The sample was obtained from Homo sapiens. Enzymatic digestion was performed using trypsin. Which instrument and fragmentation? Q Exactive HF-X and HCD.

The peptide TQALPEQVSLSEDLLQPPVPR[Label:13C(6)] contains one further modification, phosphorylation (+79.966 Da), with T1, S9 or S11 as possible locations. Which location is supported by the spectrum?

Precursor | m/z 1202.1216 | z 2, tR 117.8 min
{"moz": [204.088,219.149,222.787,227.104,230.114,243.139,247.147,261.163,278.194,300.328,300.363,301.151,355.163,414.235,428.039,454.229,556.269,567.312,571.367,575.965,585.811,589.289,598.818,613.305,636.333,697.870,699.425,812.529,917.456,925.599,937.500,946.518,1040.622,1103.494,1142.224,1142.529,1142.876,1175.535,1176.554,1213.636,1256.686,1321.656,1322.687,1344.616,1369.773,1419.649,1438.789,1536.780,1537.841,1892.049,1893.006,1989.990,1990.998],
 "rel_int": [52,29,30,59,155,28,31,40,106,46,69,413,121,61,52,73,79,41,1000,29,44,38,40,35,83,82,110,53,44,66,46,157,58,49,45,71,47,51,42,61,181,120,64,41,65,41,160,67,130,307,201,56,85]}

There is a fit between y(11) at 1256.686 and y(12) at 1369.773 and S9, and none between y(11) at 1256.686 and y(12) at 1369.773 and S11. The evidence from b(2) at 230.114, b(3) at 301.151 and y(13) at 1536.780 fits S9 and not T1. It is on S9, making the peptide TQALPEQVS[Phospho]LSEDLLQPPVPR[Label:13C(6)].

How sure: firm
Peak identities:
227.104 internal PE
230.114 b(2)
261.163 y(2)-NH3
278.194 y(2)
301.151 b(3)
355.163 internal PEQ
414.235 b(4)
454.229 internal PEQV
571.367 y(5)
699.425 y(6)
925.599 y(8)
946.518 y(17)-H3PO4^2+
1040.622 y(9)
1256.686 y(11)
1369.773 y(12)
1438.789 y(13)-H3PO4
1536.780 y(13)
1989.990 y(17)
1990.998 y(17) 13C